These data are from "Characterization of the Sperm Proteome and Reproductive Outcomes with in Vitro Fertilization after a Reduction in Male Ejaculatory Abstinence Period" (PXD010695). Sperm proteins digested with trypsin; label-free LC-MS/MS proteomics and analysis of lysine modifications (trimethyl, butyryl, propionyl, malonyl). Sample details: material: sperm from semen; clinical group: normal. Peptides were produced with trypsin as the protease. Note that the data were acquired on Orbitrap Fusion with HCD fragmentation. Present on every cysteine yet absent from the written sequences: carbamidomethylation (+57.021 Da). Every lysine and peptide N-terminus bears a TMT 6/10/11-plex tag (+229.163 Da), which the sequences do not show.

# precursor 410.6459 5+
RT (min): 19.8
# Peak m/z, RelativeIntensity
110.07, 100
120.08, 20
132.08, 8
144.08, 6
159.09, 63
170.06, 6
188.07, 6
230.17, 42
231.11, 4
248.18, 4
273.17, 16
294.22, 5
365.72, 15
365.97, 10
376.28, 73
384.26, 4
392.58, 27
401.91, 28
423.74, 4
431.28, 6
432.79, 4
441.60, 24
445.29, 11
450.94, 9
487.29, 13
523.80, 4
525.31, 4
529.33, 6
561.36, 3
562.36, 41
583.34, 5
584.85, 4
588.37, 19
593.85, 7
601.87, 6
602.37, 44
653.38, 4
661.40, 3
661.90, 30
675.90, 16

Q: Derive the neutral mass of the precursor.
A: From (m/z − 1.00728) × 5 we get 2048.193 Da.

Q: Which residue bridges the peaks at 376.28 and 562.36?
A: Measured gap 186.08 versus residue mass 186.08: a match to tryptophan (W).

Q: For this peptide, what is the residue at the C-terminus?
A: Lysine, K.

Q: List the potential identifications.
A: KYRPAEFHWK
P(correct): 0.95
Close rivals: nothing close

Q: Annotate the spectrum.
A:
immonium H 110.07
immonium F 120.08
immonium W 159.09
whole tag 230.17
y2-NH3^2 273.17
b1^2 294.22
y1 376.28
b6^3 401.91
y4^2 423.74
b3-NH3^2 445.29
b7^3 450.94
b5-NH3^2 529.33
y2 562.36
b6-NH3^2 593.85
b6^2 602.37
b7^2 675.90

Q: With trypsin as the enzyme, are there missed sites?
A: The chain stayed uncut after K1, which makes 1.

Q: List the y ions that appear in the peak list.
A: y1, y2 and y4.

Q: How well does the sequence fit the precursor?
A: Calculation gives m/z 410.6458, hence an error of +0.1 ppm.